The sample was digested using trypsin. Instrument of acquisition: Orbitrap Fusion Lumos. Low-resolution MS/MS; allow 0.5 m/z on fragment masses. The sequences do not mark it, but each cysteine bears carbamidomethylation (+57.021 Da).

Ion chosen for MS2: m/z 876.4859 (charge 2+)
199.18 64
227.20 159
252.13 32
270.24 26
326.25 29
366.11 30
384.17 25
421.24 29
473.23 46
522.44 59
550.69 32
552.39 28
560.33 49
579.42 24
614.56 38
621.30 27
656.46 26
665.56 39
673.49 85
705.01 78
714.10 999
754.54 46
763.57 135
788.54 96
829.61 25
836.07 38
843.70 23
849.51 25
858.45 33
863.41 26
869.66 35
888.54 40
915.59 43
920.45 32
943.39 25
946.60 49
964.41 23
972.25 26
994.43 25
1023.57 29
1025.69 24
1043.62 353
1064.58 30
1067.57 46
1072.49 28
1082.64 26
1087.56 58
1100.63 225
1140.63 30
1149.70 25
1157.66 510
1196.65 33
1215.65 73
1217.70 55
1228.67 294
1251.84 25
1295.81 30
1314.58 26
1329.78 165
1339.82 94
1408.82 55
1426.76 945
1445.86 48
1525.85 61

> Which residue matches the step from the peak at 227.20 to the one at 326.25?
It works out to 99.05, which fits valine (V) (residue mass 99.07).

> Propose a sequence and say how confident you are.
#1 ILVPTAGGPASDLSGAVAR (99%)

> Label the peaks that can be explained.
473.23 y(5)
560.33 y(6)
673.49 y(7)
1043.62 y(11)
522.44 y(11) 2+
1100.63 y(12)
1157.66 y(13)
579.42 y(13) 2+
1228.67 y(14)
1329.78 y(15)
665.56 y(15) 2+
1426.76 y(16)
714.10 y(16) 2+
1525.85 y(17)
763.57 y(17) 2+
227.20 b(2)
326.25 b(3)
858.45 y(9)-NH3
1025.69 y(11)-H2O
1082.64 y(12)-H2O
1140.63 y(13)-NH3
1408.82 y(16)-H2O
199.18 a(2)
1251.84 a(14)
788.54 y(8) or b(9)-H2O

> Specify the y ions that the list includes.
y5, y6, y7, y11, y12, y13, y14, y15, y16 and y17.

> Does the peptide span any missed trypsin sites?
None present.

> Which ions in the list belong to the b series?
b2 and b3.